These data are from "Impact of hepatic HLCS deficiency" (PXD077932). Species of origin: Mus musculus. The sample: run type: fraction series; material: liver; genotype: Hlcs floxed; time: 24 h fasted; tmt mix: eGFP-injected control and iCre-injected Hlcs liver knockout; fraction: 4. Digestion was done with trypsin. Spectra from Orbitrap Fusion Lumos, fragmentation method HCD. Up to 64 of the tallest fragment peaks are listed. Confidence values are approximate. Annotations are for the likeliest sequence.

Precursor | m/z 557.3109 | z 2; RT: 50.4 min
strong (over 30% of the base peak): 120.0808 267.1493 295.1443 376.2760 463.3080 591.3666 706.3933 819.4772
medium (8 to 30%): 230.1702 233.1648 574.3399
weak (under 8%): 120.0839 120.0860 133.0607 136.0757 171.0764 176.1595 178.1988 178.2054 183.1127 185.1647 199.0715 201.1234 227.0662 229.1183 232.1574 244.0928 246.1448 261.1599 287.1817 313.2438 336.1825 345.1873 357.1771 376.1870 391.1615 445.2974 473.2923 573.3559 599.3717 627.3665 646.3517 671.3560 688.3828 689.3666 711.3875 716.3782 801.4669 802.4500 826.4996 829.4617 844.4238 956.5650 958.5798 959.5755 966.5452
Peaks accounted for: y1 +K[+229.1629] 376.2760, y2 +S 463.3080, y3 +Q 591.3666, y4 +D 706.3933, y5 +I 819.4772, y6 +F 966.5452, b2 +FF 295.1443, y2-H2O 445.2974, y3-H2O 573.3559, y3-NH3 574.3399, y4-H2O 688.3828, y4-NH3 689.3666, y4-NH3 2+ 345.1873, y5-H2O 801.4669, y5-NH3 802.4500, a2 267.1493, int ID-CO 201.1234, int ID 229.1183, int FI-CO 233.1648, int DQ 244.0928, int FI 261.1599, int IDQ 357.1771, int FID 376.1870, Imm-F 120.0808, whole tag 230.1702
Candidate: FFIDQSK[+229.1629] 99%
Modifications: a TMT 6/10/11-plex tag on K7 | Cleavages seen: 6 of 6 | From protein: Heat shock protein 75 kDa, mitochondrial (Trap1, Q9CQN1) | Species: Mus musculus | Neutral mass: 1112.607 Da | Order not fixed by the main ion series: none